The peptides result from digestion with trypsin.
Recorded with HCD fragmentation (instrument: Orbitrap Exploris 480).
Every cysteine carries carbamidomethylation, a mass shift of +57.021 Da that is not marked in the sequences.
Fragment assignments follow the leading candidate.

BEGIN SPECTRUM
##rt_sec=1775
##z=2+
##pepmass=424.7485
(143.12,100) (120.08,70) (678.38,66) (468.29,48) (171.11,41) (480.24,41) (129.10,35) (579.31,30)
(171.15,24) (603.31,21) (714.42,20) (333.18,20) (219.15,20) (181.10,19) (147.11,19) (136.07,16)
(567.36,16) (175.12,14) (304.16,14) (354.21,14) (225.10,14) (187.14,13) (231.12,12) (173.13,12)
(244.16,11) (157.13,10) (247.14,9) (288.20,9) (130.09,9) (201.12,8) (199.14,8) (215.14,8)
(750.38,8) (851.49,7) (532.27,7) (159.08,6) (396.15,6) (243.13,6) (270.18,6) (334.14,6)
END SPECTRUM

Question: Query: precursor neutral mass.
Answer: By the relation M = (m/z − 1.00728) × 2, M is 847.482 Da.

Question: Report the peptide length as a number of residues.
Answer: Length: 8 residues.

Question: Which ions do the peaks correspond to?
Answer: 147.11 (y1 +K); 333.18 (y3 +GE); 480.24 (y4 +F); 579.31 (y5 +V); 678.38 (y6 +V); 171.11 (b2 +AV); 270.18 (b3 +V); 129.10 (y1-H2O); 130.09 (y1-NH3); 143.12 (a2); 171.15 (internal VV-CO); 199.14 (internal VV); 219.15 (internal VF-CO); 247.14 (internal VF); 334.14 (internal FGE); 120.08 (F immonium)

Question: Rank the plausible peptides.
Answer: AVVVFGEK (almost certain)

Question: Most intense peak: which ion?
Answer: The m/z 143.12 peak is a2, meaning the first 2 residues (AV), charge 1+, minus CO.

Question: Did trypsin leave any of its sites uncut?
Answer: No, none.

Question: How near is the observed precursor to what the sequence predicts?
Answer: Error +2.5 ppm vs. calculated m/z 424.7475.

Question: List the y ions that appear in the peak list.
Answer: y1, y3, y4, y5 and y6.